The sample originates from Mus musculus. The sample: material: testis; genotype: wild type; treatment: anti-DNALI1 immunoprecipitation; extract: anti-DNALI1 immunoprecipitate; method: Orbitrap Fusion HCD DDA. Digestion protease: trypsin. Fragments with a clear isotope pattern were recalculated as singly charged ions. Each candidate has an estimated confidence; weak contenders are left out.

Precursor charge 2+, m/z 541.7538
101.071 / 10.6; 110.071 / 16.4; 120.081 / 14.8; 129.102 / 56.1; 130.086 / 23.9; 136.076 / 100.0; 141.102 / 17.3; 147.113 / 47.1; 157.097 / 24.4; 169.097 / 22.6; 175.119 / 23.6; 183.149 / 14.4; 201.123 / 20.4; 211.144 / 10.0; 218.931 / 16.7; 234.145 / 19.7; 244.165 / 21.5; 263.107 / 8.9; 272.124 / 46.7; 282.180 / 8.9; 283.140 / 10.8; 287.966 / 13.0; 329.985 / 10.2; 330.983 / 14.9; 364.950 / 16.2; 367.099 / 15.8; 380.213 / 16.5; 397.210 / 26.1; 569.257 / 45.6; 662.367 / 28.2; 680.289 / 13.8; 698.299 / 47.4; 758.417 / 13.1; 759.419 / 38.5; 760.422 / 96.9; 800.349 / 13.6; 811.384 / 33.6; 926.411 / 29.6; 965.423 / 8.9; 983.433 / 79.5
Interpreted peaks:
| m/z | ion |
|---|---|
| 129.102 | a2 |
| 130.086 | y1-17 |
| 136.076 | imm. Y |
| 147.113 | y1 |
| 157.097 | b2 |
| 234.145 | y2 |
| 272.124 | b3 |
| 397.210 | y3 |
| 569.257 | y5 |
| 680.289 | y6-18 |
| 698.299 | y6 |
| 811.384 | y7 |
| 926.411 | y8 |
| 965.423 | y9-18 |
| 983.433 | y9 |
Matches:
1. VGDLEGDYSK, 99%
Chemical formula: C46H71N11O19; Calculated monoisotopic mass: 1081.4928 Da; Precursor mass error: +0.3 ppm; Explained intensity: 55%; Bonds covered: 8 of 9; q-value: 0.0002; Organism: Mus musculus